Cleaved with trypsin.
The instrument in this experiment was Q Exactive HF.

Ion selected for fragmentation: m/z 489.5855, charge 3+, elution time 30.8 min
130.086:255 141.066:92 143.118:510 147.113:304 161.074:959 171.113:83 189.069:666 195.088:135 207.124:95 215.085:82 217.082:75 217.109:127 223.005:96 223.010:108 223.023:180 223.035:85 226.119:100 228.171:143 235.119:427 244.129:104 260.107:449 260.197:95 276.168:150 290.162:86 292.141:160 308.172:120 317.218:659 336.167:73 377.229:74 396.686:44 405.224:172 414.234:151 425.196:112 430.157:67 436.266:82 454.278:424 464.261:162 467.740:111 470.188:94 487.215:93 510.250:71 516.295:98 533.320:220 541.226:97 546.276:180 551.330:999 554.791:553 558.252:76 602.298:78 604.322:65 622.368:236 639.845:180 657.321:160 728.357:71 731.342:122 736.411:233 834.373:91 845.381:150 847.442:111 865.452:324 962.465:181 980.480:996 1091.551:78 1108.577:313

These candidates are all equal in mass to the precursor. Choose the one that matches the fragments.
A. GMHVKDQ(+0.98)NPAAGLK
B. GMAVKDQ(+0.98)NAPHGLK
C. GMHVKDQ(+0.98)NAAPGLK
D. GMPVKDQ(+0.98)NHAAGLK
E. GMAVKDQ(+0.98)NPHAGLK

Chosen: B (GMAVKDQ(+0.98)NAPHGLK). Ion types: b and y; matched: 6 for A, 19 for B, 6 for C, 5 for D and 16 for E.

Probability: 99%
Annotated peaks:
ion	m/z
y_1-NH3	130.086
int. AV-CO	143.118
y_1	147.113
a_2	161.074
int. AV	171.113
b_2	189.069
int. HG	195.088
int. PH-CO	207.124
int. VK	228.171
int. PH	235.119
int. KD	244.129
b_3	260.107
y_2	260.197
y_5++	276.168
int. PHG	292.141
int. HGL	308.172
y_3	317.218
int. PHGL	405.224
int. AVKD	414.234
int. DQ(+0.98)NA	430.157
y_4-H2O	436.266
y_4	454.278
int. KDQ(+0.98)N	487.215
y_10-NH3++	546.276
y_5	551.330
y_10++	554.791
b_6	602.298
y_11++	604.322
y_6	622.368
y_12++	639.845
b_7	731.342
y_7	736.411
b_8	845.381
y_8	865.452
y_9-H2O	962.465
y_9	980.480
y_10-NH3	1091.551
y_10	1108.577